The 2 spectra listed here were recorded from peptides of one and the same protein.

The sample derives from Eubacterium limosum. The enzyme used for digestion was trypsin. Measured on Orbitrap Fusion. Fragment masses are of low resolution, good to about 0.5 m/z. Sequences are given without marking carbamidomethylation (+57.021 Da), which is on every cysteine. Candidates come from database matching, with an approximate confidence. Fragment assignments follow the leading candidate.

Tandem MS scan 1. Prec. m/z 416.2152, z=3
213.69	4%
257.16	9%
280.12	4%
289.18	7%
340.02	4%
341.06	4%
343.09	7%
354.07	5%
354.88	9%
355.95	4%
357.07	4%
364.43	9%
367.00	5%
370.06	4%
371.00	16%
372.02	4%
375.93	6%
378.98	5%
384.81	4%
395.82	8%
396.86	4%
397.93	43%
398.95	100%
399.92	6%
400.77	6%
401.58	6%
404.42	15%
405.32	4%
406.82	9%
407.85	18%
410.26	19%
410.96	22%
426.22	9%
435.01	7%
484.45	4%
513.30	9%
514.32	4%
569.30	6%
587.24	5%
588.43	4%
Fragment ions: y4++ = 257.16 | y2 = 289.18 | precursor-H2O+++ = 410.26 | y3 = 426.22 | y4 = 513.30 | y4 isotope = 514.32 | b5 = 587.24
Candidate: IRDTTFSHNR - 98%

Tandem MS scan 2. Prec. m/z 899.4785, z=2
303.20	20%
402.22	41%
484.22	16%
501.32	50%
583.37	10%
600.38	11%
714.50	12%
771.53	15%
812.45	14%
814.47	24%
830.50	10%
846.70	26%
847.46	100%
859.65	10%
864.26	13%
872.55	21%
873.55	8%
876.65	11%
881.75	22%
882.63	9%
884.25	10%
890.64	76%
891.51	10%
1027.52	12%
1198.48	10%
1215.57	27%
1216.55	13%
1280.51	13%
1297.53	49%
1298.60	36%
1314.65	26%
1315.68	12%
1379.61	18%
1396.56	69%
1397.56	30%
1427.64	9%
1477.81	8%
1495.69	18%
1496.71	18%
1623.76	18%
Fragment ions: y2 = 303.20 | y3 = 402.22 | b5 = 484.22 | y4 = 501.32 | b6 = 583.37 | y5 = 600.38 | y6 or y13++ = 714.50 | y7 = 771.53 | b8 = 812.45 | y15++ = 814.47 | y16++ = 864.26 | y8 = 872.55 | y8 isotope = 873.55 | precursor-H2O++ = 890.64 | b10 = 1027.52 | b12 = 1198.48 | y11 = 1215.57 | y11 isotope = 1216.55 | b13-NH3 = 1280.51 | b13 = 1297.53 | b13 isotope = 1298.60 | y12 = 1314.65 | y12 isotope = 1315.68 | b14-NH3 = 1379.61 | b14 = 1396.56 | b14 isotope = 1397.56 | y13 = 1427.64 | b15-H2O = 1477.81 | b15 = 1495.69 | b15 isotope = 1496.71 | b16 = 1623.76
Candidate: AVEAIVNDNTGNVVVQR - 99%

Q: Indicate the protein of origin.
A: ATP-dependent 6-phosphofructokinase (pfkA, A0AAC9QW46).

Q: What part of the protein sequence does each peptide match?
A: IRDTTFSHNR (152-161), AVEAIVNDNTGNVVVQR (270-286).

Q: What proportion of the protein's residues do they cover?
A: Coverage 8% (27/318 residues).